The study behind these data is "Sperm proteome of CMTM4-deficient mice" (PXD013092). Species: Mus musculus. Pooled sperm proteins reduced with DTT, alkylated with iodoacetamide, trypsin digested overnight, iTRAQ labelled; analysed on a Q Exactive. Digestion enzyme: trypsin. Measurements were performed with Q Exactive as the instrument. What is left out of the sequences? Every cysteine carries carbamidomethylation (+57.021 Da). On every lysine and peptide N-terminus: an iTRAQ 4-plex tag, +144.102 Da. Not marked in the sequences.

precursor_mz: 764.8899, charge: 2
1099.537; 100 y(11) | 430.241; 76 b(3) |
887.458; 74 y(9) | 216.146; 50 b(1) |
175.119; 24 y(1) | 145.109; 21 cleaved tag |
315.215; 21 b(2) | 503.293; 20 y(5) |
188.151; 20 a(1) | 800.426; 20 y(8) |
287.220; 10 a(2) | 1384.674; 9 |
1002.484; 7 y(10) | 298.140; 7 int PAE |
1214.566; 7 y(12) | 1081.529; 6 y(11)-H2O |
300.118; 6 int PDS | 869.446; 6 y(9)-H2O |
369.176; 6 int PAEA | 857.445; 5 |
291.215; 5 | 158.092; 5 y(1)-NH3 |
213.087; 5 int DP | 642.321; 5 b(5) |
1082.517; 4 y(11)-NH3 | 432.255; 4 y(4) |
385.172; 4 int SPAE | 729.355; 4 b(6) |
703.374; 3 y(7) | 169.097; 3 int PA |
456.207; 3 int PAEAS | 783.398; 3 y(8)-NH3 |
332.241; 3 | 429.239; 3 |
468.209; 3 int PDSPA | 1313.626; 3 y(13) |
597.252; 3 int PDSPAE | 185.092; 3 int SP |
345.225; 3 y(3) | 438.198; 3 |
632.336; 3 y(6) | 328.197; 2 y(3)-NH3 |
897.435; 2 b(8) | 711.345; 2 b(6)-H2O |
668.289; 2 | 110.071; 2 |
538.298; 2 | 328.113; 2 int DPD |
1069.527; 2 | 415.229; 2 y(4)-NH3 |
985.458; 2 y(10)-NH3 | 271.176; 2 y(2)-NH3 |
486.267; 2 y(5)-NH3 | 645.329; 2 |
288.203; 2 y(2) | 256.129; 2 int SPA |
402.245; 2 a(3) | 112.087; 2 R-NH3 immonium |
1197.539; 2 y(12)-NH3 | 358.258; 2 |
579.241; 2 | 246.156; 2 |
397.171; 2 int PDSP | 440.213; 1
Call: AVDPDSPAEASGLR
Chance of being right: 0.99
Modifications: only the fixed ones; Calculated monoisotopic mass: 1527.7651 Da; Precursor error: +0.1 ppm; Matched intensity: 93%; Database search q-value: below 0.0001; From protein: Na(+)/H(+) exchange regulatory cofactor NHE-RF1 (Nherf1, P70441); Location: 176-189; Neutral mass: 1527.765 Da; Order not shown by the fragments: none